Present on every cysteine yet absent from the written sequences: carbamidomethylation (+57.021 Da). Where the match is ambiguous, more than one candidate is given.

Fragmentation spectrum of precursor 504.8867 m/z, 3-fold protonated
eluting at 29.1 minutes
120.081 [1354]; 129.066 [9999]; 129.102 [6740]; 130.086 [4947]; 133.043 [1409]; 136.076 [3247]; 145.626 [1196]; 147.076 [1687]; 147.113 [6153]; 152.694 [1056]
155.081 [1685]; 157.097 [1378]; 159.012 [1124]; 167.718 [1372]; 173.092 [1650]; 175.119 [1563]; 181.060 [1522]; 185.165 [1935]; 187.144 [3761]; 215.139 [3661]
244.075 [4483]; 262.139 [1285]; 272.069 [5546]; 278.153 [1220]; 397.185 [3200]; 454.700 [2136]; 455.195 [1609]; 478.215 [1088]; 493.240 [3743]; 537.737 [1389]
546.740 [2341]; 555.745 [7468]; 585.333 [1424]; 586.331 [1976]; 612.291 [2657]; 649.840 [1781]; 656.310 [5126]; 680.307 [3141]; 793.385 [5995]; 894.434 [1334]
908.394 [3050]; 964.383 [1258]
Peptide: ECLTTDHYTGGMK (almost certain)
PTMs: only the fixed ones; Error: -0.1 ppm; Intensity explained: 55%; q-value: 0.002; Source protein: Ceruloplasmin (CP, P00450); Taxon: Homo sapiens; Precursor neutral mass: 1511.638 Da; Order not fixed by the main ion series: E1-C2, T9-G11
Fragment matches: 555.745 y10++, 129.102 y1-H2O, 147.113 y1, 272.069 b2-H2O, 656.310 y6, 130.086 y1-NH3, 187.144 int LT-CO, 493.240 y5, 215.139 int LT, 136.076 imm. Y, 397.185 y7++, 908.394 y8, 612.291 y11++, 546.740 y10-H2O++, 454.700 y8++, 133.043 imm. C(cam), 278.153 y2

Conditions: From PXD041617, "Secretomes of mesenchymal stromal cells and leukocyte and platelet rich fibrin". The material is from Homo sapiens. The study compares the secreted proteome of human bone marrow mesenchymal stromal cells with that of leukocyte- and platelet-rich fibrin, an established growth-factor therapy, in the context of wound healing and regeneration. Conditioned media from three donors per group were analysed by label-free quantitative proteomics, with an additional pooled sample per group. The sample: material: L-PRF conditioned medium; extract: conditioned medium, 3 kDa ultrafiltration. Cleavage enzyme: trypsin. The spectra come from LTQ Orbitrap Elite, and fragmentation was by HCD.